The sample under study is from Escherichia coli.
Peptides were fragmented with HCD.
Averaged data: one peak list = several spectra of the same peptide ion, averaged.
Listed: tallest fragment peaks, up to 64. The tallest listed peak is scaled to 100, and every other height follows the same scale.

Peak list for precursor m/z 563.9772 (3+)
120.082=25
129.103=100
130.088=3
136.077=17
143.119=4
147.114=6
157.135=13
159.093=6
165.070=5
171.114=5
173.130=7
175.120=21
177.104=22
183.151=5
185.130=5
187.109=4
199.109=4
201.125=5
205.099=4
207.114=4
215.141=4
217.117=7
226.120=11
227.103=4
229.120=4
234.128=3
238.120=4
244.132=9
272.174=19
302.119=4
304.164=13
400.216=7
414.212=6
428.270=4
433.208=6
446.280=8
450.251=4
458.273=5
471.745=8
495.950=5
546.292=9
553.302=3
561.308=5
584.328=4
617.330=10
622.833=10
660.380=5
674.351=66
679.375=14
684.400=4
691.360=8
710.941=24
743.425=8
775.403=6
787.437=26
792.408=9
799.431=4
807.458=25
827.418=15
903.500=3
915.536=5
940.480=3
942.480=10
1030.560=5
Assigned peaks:
y1	175.12
y2	304.16
y3	433.21
y4	546.29
y5	617.33
y6	674.35
y7	787.44
y8	915.54
y8++	458.27
y9	1030.56
y11++	622.83
y12++	679.38
y13++	743.43
y13+++	495.95
b2	205.10
b4	446.28
b5	561.31
b6	660.38
b7	775.40
b8	903.50
b4-H2O	428.27
a2	177.10
internal-LG-CO	143.12
internal-AL-CO	157.14
internal-LG	171.11
internal-AL	185.13
internal-LD-CO	201.13
internal-LD	229.12
internal-DK	244.13
Imm-F	120.08
Suggested sequence: GFKLDVDKLGALEER [99%]
Modified residues: none
Explained intensity: 48%
Bonds covered: 13 of 14
Protein match: Serine--tRNA ligase (serS, P0A8L1)
Residues: 22-36